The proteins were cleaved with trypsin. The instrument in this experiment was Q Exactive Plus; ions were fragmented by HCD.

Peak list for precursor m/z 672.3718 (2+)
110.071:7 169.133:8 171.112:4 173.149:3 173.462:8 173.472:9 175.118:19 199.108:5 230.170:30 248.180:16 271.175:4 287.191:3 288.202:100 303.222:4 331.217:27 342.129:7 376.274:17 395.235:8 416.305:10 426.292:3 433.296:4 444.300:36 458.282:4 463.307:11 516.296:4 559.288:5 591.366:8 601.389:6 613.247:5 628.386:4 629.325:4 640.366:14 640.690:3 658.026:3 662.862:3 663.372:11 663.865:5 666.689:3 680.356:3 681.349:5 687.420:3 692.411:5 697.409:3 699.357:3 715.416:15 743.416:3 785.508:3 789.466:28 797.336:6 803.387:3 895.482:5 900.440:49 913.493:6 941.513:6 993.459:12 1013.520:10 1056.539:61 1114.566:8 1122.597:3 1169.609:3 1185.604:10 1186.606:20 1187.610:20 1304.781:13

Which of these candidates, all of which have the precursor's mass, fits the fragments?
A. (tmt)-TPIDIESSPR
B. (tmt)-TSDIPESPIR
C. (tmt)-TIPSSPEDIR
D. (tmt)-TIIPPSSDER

C = (tmt)-TIPSSPEDIR. Matched b and y ions: 5 for A, 7 for B, 12 for C and 6 for D.

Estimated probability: 99%
Fragment assignments: 175.118 y1, 230.170 whole tag, 271.175 y2-NH3, 288.202 y2, 303.222 a1, 331.217 b1, 342.129 internal PED, 416.305 a2, 426.292 b2-H2O, 444.300 b2, 613.247 internal PSSPED, 628.386 b4, 629.325 y5, 687.420 a5, 697.409 b5-H2O, 715.416 b5, 803.387 y7, 900.440 y8, 941.513 b7, 1013.520 y9, 1056.539 b8